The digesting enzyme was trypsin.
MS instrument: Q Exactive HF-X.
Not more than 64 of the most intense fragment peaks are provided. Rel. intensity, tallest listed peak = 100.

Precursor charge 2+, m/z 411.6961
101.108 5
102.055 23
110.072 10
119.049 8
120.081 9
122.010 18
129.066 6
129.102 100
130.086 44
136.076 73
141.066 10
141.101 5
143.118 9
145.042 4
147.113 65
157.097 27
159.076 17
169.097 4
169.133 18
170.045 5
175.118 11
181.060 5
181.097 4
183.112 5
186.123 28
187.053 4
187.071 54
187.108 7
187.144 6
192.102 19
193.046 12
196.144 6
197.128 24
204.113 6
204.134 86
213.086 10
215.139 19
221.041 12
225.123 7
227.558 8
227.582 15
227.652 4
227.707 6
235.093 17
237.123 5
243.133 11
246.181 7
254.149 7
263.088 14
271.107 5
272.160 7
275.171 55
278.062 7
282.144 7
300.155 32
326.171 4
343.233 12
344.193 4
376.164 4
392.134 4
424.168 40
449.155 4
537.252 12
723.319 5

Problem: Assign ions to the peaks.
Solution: {"imm(K)": 101.108, "imm(E)": 102.055, "internal AG": 129.066, "a2": 129.102, "y1-17": 130.086, "y1": 147.113, "b2": 157.097, "internal GE-28": 159.076, "y2-18": 186.123, "internal GE": 187.071, "y2-17": 187.108, "internal C[+45.9877]A-28": 193.046, "y2": 204.134, "internal EL-28": 215.139, "internal C[+45.9877]A": 221.041, "internal EL-18": 225.123, "internal LC[+45.9877]-28": 235.093, "internal EL": 243.133, "internal LC[+45.9877]": 263.088, "y3": 275.171, "internal C[+45.9877]AG": 278.062, "internal GEL-18": 282.144, "internal GEL": 300.155, "y4": 424.168, "internal GELC[+45.9877]": 449.155, "y5": 537.252, "y7": 723.319}

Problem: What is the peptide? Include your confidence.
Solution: VGELC[+45.9877]AGK
Probability correct: 0.99

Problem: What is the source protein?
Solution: Vinculin (VCL, P18206), residues 309 to 316.

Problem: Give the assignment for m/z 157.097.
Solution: The peak at m/z 157.097 is assigned to b2, which represents the first 2 residues (VG), charge 1+.

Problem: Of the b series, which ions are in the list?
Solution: b2.